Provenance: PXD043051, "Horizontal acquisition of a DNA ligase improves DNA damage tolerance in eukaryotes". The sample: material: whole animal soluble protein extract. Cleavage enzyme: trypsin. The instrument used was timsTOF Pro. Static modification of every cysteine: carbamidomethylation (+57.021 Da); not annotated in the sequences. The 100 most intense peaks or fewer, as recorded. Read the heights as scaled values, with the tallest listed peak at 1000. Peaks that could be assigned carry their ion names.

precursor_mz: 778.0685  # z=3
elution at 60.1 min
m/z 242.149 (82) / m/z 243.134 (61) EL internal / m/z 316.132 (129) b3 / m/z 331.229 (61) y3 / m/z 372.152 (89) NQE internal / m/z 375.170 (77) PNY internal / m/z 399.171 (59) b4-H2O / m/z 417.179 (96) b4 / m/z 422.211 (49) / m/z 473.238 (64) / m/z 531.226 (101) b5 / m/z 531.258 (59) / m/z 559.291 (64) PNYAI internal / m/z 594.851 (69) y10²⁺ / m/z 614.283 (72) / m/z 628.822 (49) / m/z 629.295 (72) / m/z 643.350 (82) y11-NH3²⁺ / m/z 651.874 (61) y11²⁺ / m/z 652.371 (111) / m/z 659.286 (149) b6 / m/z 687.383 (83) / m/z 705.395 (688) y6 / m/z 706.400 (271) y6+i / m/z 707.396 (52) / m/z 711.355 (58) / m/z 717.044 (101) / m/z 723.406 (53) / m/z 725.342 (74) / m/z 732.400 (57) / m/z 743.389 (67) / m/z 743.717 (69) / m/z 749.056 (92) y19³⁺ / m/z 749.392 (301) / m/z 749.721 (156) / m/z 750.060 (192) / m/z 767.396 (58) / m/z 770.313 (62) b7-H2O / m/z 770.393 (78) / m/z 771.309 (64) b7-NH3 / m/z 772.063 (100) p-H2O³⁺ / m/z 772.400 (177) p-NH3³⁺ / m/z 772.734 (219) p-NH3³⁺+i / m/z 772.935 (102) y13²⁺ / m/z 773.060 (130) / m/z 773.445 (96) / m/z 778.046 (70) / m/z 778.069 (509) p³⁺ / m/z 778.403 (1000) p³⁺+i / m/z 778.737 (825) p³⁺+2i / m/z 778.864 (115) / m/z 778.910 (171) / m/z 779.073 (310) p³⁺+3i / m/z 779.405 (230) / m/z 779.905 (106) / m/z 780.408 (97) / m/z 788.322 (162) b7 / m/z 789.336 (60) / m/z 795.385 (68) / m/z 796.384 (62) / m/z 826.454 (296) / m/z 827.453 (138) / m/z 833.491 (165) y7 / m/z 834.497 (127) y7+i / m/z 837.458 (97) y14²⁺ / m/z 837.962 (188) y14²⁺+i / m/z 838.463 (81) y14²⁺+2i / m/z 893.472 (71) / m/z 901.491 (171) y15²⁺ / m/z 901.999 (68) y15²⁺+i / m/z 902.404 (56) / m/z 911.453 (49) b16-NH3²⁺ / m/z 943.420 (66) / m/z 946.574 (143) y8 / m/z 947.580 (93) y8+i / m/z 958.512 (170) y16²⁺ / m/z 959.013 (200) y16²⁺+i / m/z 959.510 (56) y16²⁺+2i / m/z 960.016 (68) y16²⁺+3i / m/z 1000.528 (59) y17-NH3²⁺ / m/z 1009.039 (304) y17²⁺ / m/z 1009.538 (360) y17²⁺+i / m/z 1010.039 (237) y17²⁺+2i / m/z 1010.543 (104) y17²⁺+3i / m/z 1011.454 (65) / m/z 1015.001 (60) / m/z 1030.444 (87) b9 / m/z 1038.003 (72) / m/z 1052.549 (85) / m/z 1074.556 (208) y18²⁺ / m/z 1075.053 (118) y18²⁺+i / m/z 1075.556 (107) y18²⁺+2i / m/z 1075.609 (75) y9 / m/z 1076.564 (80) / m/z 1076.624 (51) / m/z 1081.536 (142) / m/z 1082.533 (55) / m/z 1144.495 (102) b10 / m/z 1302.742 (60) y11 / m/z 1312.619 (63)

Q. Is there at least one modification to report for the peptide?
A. Nope.

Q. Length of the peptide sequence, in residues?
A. Its length is 20 residues.

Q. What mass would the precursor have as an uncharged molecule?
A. Applying (m/z − 1.00728) × 3 yields 2331.184 Da.

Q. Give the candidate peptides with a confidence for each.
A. SPMTNQELENLELKPNYAIK (98%)